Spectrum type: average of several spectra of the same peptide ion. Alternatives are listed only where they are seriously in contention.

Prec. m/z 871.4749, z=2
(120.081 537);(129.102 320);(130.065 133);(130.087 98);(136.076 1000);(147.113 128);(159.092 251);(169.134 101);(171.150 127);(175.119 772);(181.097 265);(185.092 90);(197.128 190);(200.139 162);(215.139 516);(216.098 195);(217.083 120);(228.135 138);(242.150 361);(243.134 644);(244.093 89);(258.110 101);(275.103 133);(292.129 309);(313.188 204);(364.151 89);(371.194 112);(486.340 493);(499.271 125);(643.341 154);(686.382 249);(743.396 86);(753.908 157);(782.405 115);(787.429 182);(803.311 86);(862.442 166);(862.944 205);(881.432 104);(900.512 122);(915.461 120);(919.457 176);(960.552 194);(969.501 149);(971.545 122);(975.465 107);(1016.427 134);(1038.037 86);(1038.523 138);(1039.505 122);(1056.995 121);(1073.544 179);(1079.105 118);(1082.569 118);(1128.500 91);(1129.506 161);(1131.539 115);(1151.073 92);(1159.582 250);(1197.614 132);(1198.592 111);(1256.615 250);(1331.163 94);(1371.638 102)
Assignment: FAPYFRPVYDVLVR [toss-up]
Annotation: immonium F at 120.081; immonium Y at 136.076; y1 at 175.119; y4 at 486.340; y12-17^2 at 753.908; b6 at 782.405; y8 at 960.552; b10 at 1256.615

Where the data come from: The sample was prepared from Escherichia coli. MS/MS fragmentation: HCD.